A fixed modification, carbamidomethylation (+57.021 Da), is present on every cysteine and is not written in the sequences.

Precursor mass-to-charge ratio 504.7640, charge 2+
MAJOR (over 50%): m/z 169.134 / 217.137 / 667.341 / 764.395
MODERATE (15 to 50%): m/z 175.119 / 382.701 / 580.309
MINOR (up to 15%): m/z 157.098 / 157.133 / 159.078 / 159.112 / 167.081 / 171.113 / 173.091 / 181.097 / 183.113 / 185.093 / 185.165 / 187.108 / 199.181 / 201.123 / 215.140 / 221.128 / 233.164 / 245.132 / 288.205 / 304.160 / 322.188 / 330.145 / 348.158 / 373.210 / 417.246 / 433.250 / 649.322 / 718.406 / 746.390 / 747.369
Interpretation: IMPSYIER 99%
Mods: none; Molecular formula: C45H73N11O13S; Theoretical neutral mass: 1007.5110 Da; Error: +2.4 ppm; Cleavages seen: 6 of 7; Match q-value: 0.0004; From protein: assimilatory sulfite reductase (ferredoxin) (THAPSDRAFT_270365, B8BZI8); Protein positions: 559-566; Measured neutral mass: 1007.513 Da; Stretches of unproven order: I1-M2
Annotation:
- y6, 764.40
- y5, 667.34
- a2, 217.14
- y4, 580.31
- y1, 175.12
- y6++, 382.70
- internal PS, 185.09
- internal PS-CO, 157.10
- y6-NH3, 747.37
- y3, 417.25
- internal PSY, 348.16
- b2, 245.13
- y2, 304.16
- y6-H2O, 746.39
- internal PSY-H2O, 330.15
- internal PS-H2O, 167.08

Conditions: The peptides result from digestion with trypsin. Instrument | Q Exactive.